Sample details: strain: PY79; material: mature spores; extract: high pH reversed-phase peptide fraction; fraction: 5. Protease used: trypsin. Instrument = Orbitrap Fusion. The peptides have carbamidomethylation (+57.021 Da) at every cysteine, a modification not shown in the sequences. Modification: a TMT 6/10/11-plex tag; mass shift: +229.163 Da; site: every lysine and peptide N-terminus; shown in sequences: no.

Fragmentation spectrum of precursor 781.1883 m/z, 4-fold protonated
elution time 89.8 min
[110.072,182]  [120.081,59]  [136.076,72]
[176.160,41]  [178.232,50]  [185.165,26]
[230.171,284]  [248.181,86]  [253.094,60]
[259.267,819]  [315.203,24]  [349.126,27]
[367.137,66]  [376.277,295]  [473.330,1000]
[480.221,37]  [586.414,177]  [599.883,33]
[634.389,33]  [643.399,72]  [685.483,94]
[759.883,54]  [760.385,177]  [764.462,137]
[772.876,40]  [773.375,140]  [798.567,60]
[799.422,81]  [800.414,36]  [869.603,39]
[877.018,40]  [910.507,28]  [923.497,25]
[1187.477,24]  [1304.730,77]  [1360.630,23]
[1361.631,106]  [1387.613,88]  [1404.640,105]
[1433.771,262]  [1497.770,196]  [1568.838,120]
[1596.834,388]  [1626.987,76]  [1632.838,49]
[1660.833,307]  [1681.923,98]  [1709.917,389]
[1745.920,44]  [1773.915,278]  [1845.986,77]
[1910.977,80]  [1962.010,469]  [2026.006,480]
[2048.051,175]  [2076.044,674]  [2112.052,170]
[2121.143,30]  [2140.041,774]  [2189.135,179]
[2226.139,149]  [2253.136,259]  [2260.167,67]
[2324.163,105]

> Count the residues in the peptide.
Its length is 20 residues.

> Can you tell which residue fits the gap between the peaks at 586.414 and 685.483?
The two peaks differ by 99.069; this matches valine (V), residue mass 99.068.

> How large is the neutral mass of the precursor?
With 1.00728 as the proton mass, (m/z − 1.00728) × 4 = 3120.724 Da.

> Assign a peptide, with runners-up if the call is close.
M[+15.9949]EQTEFKEYIHDNLALVLPK
Match probability: 99%

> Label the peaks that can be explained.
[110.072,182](H immonium)  [120.081,59](F immonium)  [136.076,72](Y immonium)
[176.160,41](unknown)  [178.232,50](unknown)  [185.165,26](unknown)
[230.171,284](tag ion)  [248.181,86](unknown)  [253.094,60](int(HD))
[259.267,819](unknown)  [315.203,24](unknown)  [349.126,27](unknown)
[367.137,66](int(HDN))  [376.277,295](y1)  [473.330,1000](y2)
[480.221,37](int(IHDN))  [586.414,177](y3)  [599.883,33](unknown)
[634.389,33](unknown)  [643.399,72](unknown)  [685.483,94](y4)
[759.883,54](unknown)  [760.385,177](unknown)  [764.462,137](unknown)
[772.876,40](unknown)  [773.375,140](unknown)  [798.567,60](y5)
[799.422,81](unknown)  [800.414,36](unknown)  [869.603,39](y6)
[877.018,40](unknown)  [910.507,28](unknown)  [923.497,25](unknown)
[1187.477,24](unknown)  [1304.730,77](b7-CH4SO)  [1360.630,23](unknown)
[1361.631,106](unknown)  [1387.613,88](unknown)  [1404.640,105](unknown)
[1433.771,262](b8-CH4SO)  [1497.770,196](b8)  [1568.838,120](unknown)
[1596.834,388](b9-CH4SO)  [1626.987,76](unknown)  [1632.838,49](a9)
[1660.833,307](b9)  [1681.923,98](unknown)  [1709.917,389](b10-CH4SO)
[1745.920,44](a10)  [1773.915,278](b10)  [1845.986,77](unknown)
[1910.977,80](b11)  [1962.010,469](b12-CH4SO)  [2026.006,480](b12)
[2048.051,175](unknown)  [2076.044,674](b13-CH4SO)  [2112.052,170](a13)
[2121.143,30](unknown)  [2140.041,774](b13)  [2189.135,179](b14-CH4SO)
[2226.139,149](unknown)  [2253.136,259](b14)  [2260.167,67](b15-CH4SO)
[2324.163,105](b15)

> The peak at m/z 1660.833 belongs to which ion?
The peak at m/z 1660.833 belongs to b9, i.e. the first 9 residues (MEQTEFKEY), charge 1+.

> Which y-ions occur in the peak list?
y1, y2, y3, y4, y5 and y6.

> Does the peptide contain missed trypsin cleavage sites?
1, after K7.